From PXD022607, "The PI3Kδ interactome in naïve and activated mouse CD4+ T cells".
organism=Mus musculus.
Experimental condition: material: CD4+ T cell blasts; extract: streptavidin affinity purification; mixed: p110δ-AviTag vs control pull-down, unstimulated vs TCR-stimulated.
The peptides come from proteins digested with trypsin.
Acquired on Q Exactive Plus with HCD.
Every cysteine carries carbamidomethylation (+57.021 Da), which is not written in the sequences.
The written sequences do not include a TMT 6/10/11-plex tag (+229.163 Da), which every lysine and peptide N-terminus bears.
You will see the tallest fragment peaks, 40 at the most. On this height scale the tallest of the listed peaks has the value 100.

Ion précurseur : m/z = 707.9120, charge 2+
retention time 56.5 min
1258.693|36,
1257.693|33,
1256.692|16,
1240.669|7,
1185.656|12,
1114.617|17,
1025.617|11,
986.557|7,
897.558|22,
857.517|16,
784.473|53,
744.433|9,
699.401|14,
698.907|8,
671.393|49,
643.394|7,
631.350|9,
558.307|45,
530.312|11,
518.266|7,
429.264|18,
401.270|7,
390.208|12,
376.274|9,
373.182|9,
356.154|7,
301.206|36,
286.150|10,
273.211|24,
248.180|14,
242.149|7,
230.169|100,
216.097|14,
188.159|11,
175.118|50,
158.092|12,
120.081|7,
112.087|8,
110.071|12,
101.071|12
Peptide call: AQELLLQSQR
Certainty: high, 99%
Error: -3.4 ppm
Matched intensity: 79%
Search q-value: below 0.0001
Protein match: Coiled-coil domain-containing protein 88B (Ccdc88b, Q4QRL3)
Taxon: Mus musculus
Measured neutral mass: 1413.809 Da
Identified fragments: 175.12 [y1], 390.21 [y3], 518.27 [y4], 631.35 [y5], 744.43 [y6], 857.52 [y7], 986.56 [y8], 1114.62 [y9], 301.21 [b1], 429.26 [b2], 558.31 [b3], 671.39 [b4], 784.47 [b5], 897.56 [b6], 1025.62 [b7], 158.09 [y1-NH3], 286.15 [y2-NH3], 373.18 [y3-NH3], 273.21 [a1], 401.27 [a2], 530.31 [a3], 643.39 [a4], 698.91 [precursor-H2O^2+], 699.40 [precursor-NH3^2+], 216.10 [internal-QS], 242.15 [internal-LQ], 101.07 [Imm-Q], 112.09 [Imm-R-NH3], 230.17 [tag ion]